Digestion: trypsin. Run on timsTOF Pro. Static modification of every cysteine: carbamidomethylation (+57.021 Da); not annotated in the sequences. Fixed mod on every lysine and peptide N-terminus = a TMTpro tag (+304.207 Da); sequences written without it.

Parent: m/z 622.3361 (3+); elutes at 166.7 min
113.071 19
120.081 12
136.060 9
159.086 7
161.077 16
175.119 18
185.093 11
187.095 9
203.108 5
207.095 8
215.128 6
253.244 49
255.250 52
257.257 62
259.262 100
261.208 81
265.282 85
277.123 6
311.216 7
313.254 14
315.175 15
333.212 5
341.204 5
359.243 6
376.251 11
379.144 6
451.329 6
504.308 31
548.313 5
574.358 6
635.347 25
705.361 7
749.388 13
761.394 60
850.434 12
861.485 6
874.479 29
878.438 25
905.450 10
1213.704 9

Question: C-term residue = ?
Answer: Arginine, written R.

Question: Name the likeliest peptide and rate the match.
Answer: AQMNELLGMVDALR [firm, 99%]

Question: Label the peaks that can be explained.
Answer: 175.119 [y(1)], 359.243 [y(3)], 376.251 [b(1)], 504.308 [b(2)], 635.347 [b(3)], 749.388 [b(4)], 761.394 [y(7)], 850.434 [a(5)], 874.479 [y(8)], 878.438 [b(5)]

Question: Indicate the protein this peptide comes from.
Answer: Putative G-protein coupled receptor 111 (I79_014208, G3HTI3), residues 401 to 414; number of other genes with the same peptide: 1.

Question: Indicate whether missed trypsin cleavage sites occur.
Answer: Zero missed sites.

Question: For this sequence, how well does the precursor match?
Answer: The calculated value is m/z 622.3363, and the resulting error is -0.4 ppm.

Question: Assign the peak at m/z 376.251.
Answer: m/z 376.251: b(1), the first residue (A), charge 1+.